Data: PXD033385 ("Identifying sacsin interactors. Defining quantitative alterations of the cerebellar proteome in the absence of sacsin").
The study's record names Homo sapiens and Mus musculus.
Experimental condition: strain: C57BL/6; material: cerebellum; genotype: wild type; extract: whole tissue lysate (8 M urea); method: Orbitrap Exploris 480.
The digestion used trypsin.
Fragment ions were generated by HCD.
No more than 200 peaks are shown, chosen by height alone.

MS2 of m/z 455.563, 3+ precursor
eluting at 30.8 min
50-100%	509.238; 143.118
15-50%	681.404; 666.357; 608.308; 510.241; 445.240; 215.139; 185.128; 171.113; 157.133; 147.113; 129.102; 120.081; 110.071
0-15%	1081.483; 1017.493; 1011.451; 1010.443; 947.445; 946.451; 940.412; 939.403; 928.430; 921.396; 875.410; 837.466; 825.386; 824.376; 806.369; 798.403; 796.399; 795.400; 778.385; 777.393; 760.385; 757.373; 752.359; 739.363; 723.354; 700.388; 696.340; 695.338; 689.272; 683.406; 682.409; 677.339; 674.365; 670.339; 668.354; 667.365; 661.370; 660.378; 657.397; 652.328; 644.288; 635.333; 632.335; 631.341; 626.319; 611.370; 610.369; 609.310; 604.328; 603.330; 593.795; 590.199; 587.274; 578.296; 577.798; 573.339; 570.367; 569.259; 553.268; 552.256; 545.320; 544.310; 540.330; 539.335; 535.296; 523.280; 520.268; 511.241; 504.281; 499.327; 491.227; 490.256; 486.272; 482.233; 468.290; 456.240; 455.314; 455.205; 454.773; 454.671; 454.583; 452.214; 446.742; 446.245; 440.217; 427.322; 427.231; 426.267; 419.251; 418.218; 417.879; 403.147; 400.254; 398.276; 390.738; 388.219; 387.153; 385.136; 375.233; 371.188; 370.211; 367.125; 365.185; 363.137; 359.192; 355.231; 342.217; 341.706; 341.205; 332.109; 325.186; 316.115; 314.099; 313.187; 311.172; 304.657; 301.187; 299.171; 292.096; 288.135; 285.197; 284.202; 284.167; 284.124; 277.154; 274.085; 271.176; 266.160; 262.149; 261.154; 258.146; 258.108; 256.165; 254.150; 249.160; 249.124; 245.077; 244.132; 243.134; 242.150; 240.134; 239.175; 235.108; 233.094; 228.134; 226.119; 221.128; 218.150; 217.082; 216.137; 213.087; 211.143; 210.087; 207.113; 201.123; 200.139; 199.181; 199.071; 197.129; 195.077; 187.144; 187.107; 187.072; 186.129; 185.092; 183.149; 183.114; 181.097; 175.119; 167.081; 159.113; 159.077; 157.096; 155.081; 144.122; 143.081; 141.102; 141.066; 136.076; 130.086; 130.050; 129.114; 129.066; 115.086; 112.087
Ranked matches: {"GILAADESVGSM(+15.99)AK": "99%"}
Monoisotopic mass: 1363.6653 Da
Explained intensity: 46%
Order not shown by the fragments: G1-I2
Fragment ions: 129.102: y1-H2O | 130.086: y1-NH3 | 143.118: a2 | 144.122: a2+i | 147.113: y1 | 171.113: b2 | 200.139: y2-H2O | 201.123: y2-NH3 | 218.150: y2 | 256.165: int. LAA | 258.108: int. AAD | 274.085: int. GSM(+15.99)-H2O | 292.096: int. GSM(+15.99) | 301.187: y3-CH4SO | 304.657: y6(2+) | 314.099: int. DES-H2O | 316.115: int. ADE | 332.109: int. DES | 355.231: b4 | 365.185: y3 | 387.153: int. AADE | 388.219: y4-CH4SO | 398.276: a5 | 403.147: int. ADES | 426.267: b5 | 445.240: y5-CH4SO | 446.245: y5-CH4SO+i | 452.214: y4 | 491.227: y5-H2O | 509.238: y5 | 510.241: y5+i | 511.241: y5+2i | 544.310: y6-CH4SO | 608.308: y6 | 609.310: y6+i | 631.341: y7-CH4SO | 652.328: b7-H2O | 670.339: b7 | 695.338: y7 | 696.340: y7+i | 739.363: b8-H2O | 757.373: b8 | 760.385: y8-CH4SO | 806.369: y8-H2O | 824.376: y8 | 825.386: y8+i | 875.410: y9-CH4SO | 921.396: y9-H2O | 939.403: y9 | 940.412: y9+i | 946.451: y10-CH4SO | 1010.443: y10 | 1011.451: y10+i | 1081.483: y11